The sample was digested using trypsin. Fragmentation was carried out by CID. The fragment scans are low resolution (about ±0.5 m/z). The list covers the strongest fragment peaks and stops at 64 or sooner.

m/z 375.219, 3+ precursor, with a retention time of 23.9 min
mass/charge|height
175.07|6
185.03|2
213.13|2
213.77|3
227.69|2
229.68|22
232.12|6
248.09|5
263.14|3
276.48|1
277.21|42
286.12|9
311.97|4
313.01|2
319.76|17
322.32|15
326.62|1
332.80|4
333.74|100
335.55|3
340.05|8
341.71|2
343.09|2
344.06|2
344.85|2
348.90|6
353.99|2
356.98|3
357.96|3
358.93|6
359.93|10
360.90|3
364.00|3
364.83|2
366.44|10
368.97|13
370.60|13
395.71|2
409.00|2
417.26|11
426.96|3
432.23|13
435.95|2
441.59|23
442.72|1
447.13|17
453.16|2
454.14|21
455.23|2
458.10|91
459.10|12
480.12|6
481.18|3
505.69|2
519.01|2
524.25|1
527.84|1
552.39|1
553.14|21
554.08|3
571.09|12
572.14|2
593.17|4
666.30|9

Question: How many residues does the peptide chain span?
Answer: Number of residues: 8.

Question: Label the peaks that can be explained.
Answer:
y1: 175.07
y4(2+): 229.68
y2: 232.12
b3(2+): 277.21
y5(2+): 286.12
b4(2+): 333.74
y6(2+): 335.55
y3-NH3: 344.06
b6(2+): 447.13
b2: 454.14
b2+i: 455.23
y4: 458.10
y4+i: 459.10
b3: 553.14
b3+i: 554.08
y5: 571.09
y5+i: 572.14
b4: 666.30

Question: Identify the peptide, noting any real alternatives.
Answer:
* (tmt)-SHVLPEGR, near certain, 99%

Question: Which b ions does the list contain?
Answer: b2, b3, b4 and b6.